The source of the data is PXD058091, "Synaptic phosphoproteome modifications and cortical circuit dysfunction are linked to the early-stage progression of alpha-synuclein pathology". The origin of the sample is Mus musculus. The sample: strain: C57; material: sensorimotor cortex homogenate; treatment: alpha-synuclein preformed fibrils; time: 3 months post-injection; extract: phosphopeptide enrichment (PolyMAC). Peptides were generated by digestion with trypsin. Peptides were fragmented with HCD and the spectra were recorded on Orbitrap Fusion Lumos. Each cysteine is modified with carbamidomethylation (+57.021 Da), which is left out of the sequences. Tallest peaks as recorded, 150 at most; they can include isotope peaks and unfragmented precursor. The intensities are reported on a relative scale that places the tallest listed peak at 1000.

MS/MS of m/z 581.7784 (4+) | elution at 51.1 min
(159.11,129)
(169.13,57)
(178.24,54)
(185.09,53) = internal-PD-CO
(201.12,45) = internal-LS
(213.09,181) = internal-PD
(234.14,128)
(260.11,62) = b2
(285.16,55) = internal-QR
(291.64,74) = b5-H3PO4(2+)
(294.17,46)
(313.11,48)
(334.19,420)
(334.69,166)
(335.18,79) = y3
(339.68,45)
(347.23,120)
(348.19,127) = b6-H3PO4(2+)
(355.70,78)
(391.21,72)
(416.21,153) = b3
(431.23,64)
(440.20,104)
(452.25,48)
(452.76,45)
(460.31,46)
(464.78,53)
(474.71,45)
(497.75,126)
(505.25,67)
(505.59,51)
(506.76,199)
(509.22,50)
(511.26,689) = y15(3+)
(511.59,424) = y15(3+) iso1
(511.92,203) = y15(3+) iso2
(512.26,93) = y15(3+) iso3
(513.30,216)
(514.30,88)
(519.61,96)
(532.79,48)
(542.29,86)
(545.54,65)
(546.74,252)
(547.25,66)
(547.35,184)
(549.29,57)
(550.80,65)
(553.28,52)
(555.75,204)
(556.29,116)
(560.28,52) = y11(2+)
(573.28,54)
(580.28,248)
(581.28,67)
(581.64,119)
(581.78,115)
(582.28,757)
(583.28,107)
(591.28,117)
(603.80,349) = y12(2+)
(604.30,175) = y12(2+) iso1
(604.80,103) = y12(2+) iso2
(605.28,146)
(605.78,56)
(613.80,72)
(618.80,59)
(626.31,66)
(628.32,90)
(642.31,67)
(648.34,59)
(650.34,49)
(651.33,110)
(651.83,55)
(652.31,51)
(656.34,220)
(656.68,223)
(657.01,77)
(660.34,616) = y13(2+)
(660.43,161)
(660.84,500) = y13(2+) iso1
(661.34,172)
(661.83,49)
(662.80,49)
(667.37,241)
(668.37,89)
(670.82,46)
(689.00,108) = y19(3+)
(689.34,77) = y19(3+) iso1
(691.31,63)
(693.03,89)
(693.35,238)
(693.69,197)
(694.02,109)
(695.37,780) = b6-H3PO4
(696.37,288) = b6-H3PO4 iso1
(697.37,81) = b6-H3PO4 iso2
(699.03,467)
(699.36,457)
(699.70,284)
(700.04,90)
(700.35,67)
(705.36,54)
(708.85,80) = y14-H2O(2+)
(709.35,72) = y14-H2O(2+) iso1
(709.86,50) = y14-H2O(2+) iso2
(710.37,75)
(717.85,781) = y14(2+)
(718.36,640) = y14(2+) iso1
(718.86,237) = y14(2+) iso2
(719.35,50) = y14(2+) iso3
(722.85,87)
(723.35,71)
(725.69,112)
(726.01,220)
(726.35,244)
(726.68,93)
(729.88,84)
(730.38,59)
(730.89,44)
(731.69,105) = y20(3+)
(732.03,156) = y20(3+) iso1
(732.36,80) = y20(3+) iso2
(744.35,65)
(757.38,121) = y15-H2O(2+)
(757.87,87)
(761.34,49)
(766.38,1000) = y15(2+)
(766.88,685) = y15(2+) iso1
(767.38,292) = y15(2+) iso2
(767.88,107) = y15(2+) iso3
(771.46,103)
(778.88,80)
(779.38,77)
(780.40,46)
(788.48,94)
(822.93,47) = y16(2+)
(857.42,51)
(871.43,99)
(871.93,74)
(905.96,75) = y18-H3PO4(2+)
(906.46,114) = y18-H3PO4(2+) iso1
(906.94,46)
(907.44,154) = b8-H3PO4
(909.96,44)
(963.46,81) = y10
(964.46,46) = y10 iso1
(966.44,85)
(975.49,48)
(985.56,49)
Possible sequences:
  MQRPS[+79.9663]LPDLSRPNTASGTGMK, probability 0.99
Cleavages seen: 11 of 20; Protein's organism: Mus musculus; Precursor neutral mass: 2323.084 Da